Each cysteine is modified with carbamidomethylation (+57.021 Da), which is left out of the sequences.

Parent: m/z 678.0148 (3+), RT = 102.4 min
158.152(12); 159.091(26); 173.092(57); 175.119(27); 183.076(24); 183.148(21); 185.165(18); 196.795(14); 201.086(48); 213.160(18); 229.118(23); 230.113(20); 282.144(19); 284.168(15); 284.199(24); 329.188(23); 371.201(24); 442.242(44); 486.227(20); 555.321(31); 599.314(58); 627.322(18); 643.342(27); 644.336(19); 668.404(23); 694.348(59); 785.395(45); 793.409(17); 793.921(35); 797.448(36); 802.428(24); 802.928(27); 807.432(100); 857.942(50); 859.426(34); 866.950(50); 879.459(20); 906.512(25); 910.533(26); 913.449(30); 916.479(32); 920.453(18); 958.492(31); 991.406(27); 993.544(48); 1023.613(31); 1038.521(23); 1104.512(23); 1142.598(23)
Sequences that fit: {"EAVEEEGHQLLELIASHK": "99%"}
Modified residues: none | Precursor error: -2.3 ppm | Bonds covered: 11 of 17 | Species: Homo sapiens
Ions assigned: 173.092 is a2, 183.076 is b2-H2O, 201.086 is b2, 229.118 is int VE, 282.144 is b3-H2O, 284.168 is y2, 371.201 is y3, 442.242 is y4, 555.321 is y5, 668.404 is y6, 793.409 is y14-H2O(2+), 793.921 is y14-NH3(2+), 797.448 is y7, 802.428 is y14(2+), 802.928 is y14(2+) isotope, 857.942 is y15-H2O(2+), 866.950 is y15(2+), 910.533 is y8, 916.479 is y16(2+), 991.406 is b9-H2O, 1023.613 is y9, 1104.512 is b10-H2O

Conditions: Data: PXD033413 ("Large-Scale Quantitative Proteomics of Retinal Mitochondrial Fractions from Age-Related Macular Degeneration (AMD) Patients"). The sample under study is from Homo sapiens. The sample: material: retinal pigment epithelium, organelle-enriched fraction; clinical group: no AMD (Minnesota Grading System stage 1). Proteolytic enzyme: trypsin. The instrument in this experiment was Orbitrap Fusion Lumos.